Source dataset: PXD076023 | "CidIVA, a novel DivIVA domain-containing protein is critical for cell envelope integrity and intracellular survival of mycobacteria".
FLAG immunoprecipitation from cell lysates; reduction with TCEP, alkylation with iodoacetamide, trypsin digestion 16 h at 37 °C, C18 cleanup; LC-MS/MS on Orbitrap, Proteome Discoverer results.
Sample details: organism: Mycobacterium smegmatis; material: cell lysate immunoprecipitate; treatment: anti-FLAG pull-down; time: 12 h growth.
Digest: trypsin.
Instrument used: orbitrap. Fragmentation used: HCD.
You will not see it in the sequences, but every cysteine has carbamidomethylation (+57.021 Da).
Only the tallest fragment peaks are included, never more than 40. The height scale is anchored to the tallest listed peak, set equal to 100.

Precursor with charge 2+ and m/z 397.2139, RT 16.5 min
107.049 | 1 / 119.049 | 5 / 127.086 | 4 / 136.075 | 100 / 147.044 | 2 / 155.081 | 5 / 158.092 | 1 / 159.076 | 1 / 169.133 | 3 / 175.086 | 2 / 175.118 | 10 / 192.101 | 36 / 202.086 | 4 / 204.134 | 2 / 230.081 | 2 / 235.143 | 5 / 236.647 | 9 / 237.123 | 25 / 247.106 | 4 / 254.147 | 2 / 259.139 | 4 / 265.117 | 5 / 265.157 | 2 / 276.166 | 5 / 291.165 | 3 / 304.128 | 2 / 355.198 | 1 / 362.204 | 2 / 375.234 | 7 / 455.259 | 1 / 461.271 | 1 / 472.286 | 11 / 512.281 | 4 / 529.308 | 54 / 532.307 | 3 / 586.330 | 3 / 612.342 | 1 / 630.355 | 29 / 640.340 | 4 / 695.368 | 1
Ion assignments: 127.086 [internal GP-CO] | 136.075 [Y immonium] | 155.081 [internal GP] | 158.092 [y1-NH3] | 159.076 [internal TG] | 175.118 [y1] | 236.647 [y4(2+)] | 237.123 [a2] | 247.106 [b2-H2O] | 254.147 [internal GPV] | 259.139 [y2-NH3] | 265.117 [b2] | 265.157 [y5(2+)] | 276.166 [y2] | 304.128 [b3-H2O] | 355.198 [internal TGPV] | 375.234 [y3] | 455.259 [y4-NH3] | 472.286 [y4] | 512.281 [y5-NH3] | 529.308 [y5] | 612.342 [y6-H2O] | 630.355 [y6]
Hits: {"YTGPVTR": "99%"}
PTMs: none
Chemical formula: C35H56N10O11
Theoretical neutral mass: 792.4130 Da
Mass error: +0.3 ppm
Explained intensity: 78%
Bonds covered: 6 of 6
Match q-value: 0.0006